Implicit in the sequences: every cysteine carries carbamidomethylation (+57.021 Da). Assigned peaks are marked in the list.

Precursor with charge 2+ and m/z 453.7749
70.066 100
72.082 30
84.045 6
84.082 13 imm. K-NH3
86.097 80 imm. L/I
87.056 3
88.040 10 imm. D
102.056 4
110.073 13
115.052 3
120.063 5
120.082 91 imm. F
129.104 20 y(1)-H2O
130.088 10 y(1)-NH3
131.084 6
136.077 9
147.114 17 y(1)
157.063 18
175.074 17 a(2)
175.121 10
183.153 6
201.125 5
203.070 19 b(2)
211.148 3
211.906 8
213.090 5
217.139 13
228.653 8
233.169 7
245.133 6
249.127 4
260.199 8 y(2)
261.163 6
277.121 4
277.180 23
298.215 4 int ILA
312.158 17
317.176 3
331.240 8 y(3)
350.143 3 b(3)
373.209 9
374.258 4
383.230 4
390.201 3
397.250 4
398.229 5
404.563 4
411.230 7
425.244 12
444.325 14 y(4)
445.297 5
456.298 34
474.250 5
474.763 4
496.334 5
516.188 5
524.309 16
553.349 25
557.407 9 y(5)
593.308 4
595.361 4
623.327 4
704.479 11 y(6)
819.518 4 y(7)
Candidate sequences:
#1 SDFILALK	0.95
PTMs: none
Molecular formula: C43H71N9O12
Species: Homo sapiens
Precursor neutral mass: 905.535 Da
Residues whose order the peaks leave open: none

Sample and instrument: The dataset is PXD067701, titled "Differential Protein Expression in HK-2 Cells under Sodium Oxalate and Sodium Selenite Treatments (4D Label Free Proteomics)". This sample is of Homo sapiens origin. Sample conditions: strain: HK-2; material: cells. Protease: trypsin. Instrument = Q Exactive; fragmentation = HCD.